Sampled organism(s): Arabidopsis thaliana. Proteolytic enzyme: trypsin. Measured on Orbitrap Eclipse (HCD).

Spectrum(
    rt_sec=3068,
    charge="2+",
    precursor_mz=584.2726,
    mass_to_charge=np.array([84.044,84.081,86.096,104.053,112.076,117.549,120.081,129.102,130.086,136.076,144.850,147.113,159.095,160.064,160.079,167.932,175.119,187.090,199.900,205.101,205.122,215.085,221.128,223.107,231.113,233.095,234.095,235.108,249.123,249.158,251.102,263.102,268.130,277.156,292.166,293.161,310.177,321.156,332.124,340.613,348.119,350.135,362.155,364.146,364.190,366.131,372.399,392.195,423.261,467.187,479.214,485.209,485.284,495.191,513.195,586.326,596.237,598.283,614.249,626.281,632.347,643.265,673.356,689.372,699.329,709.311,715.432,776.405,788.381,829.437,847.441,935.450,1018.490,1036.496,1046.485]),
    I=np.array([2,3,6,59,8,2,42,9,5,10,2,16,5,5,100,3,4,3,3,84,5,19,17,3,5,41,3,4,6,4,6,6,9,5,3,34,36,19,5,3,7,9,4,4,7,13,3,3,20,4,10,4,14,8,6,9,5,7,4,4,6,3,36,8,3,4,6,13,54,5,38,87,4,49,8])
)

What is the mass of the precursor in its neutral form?
The calculation (m/z − 1.00728) × 2 returns 1166.531 Da.

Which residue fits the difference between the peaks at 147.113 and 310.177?
The difference is 163.064, which corresponds to tyrosine (Y), residue mass 163.063.

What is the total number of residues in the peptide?
It contains 9 residues.

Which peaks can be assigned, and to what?
m/z 84.08: imm. K-NH3
m/z 86.10: imm. L/I
m/z 104.05: imm. M
m/z 120.08: imm. F
m/z 129.10: y1-H2O
m/z 130.09: y1-NH3
m/z 136.08: imm. Y
m/z 147.11: y1
m/z 205.10: a2
m/z 215.09: b2-H2O
m/z 221.13: TF-CO internal
m/z 223.11: SY-CO internal
m/z 231.11: TF-H2O internal
m/z 233.10: b2
m/z 235.11: FD-CO internal
m/z 249.12: TF internal
m/z 249.16: YL-CO internal
m/z 251.10: SY internal
m/z 263.10: FD internal
m/z 277.16: YL internal
m/z 292.17: y2-H2O
m/z 310.18: y2
m/z 332.12: FDS-H2O internal
m/z 348.12: DSY-H2O internal
m/z 350.14: FDS internal
m/z 362.16: b3-H2O
m/z 366.13: DSY internal
m/z 423.26: y3
m/z 479.21: DSYL internal
m/z 495.19: b4
m/z 513.20: FDSY internal
m/z 586.33: y4
m/z 673.36: y5
m/z 788.38: y6
m/z 935.45: y7
m/z 1018.49: y8-H2O
m/z 1036.50: y8

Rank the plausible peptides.
MTFDSYLYK (prob. 99%)

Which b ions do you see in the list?
b2 and b4.

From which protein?
Geranylgeranyl diphosphate reductase, chloroplastic (CHLP, Q9CA67), residues 423 to 431.

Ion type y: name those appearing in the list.
y1, y2, y3, y4, y5, y6, y7 and y8.

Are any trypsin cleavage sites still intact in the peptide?
Zero.